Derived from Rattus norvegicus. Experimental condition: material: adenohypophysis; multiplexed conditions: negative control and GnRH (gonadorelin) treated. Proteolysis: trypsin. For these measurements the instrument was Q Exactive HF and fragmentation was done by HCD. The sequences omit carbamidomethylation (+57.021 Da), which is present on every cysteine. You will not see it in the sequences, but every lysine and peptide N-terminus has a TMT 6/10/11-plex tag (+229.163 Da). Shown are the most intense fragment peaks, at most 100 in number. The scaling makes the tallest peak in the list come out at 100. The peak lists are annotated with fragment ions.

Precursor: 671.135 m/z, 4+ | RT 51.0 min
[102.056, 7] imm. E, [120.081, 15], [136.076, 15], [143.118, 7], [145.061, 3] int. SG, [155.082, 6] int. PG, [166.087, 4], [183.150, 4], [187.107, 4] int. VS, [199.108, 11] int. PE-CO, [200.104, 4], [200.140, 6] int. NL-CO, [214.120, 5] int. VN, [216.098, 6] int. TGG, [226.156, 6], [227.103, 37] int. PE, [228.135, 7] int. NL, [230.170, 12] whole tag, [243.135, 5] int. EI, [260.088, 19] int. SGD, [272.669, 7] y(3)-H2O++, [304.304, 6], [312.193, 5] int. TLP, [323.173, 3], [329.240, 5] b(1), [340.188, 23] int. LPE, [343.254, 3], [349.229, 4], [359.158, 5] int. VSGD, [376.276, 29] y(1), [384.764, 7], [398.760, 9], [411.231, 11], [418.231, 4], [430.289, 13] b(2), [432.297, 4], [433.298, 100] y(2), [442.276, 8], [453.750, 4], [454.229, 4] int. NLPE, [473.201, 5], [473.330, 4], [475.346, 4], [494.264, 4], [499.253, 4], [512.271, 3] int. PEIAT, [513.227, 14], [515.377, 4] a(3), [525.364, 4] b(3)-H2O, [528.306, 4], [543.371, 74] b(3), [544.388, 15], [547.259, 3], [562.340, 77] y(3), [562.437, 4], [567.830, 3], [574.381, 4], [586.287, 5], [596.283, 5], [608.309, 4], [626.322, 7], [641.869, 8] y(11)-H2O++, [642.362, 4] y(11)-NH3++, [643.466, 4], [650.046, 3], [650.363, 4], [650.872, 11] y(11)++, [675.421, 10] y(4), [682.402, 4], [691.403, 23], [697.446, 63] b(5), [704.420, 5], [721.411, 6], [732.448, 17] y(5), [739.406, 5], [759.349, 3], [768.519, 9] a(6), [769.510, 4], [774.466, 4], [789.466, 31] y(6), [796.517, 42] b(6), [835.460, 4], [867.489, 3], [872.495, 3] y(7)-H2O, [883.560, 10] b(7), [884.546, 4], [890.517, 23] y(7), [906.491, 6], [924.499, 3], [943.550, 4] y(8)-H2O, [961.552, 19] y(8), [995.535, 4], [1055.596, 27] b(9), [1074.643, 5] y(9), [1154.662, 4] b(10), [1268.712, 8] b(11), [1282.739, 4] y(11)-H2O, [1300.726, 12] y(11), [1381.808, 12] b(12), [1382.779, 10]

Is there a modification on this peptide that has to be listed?
No reportable modification.

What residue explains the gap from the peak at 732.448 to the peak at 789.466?
The separation is 57.018, consistent with glycine (G) at residue mass 57.021.

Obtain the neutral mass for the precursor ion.
The calculation (m/z − 1.00728) × 4 returns 2680.511 Da.

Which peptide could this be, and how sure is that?
#1 VTLPGVSGDVNLPEIATGGLEGK	high

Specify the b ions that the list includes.
b1, b2, b3, b5, b6, b7, b9, b10, b11 and b12.

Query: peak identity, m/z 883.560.
m/z 883.560 is identified as b(7), representing the first 7 residues (VTLPGVS), charge 1+.

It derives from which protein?
AHNAK nucleoprotein (Ahnak, A0ABK0LFP9), residues 497 to 519 (shared; other genes: 1).

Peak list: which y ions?
y1, y2, y3, y4, y5, y6, y7, y8, y9 and y11.